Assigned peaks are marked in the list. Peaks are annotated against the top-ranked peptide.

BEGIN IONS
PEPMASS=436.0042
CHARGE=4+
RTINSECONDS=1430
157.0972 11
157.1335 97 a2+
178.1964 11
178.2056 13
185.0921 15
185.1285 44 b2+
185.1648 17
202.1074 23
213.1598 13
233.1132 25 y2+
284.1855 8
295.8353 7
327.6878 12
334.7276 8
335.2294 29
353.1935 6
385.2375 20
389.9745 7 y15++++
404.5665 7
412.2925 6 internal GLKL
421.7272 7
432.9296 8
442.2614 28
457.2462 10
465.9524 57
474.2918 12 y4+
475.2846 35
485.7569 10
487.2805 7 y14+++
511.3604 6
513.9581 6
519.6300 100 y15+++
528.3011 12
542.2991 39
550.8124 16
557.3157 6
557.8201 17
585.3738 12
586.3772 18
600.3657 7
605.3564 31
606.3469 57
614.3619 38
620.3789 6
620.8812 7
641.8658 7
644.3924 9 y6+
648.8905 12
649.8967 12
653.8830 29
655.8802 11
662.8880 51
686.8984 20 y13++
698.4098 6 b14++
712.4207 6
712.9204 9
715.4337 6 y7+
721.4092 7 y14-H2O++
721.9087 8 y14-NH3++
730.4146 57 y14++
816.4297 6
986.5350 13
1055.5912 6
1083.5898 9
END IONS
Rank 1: LAPSANRKSTAGLKLVD
Reliability: 99%
Modified residues: none; Monoisotopic mass: 1739.9894 Da; Backbone bonds with an ion: 8 of 16; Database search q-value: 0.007; Precursor neutral mass: 1739.988 Da

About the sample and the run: Source species: Physcomitrium patens. Sample details: material: gametophore; extract: endogenous peptides. Which protease was used? None; the peptides were measured undigested. The peptide ions were fragmented by HCD; the mass spectrometer was Q Exactive HF.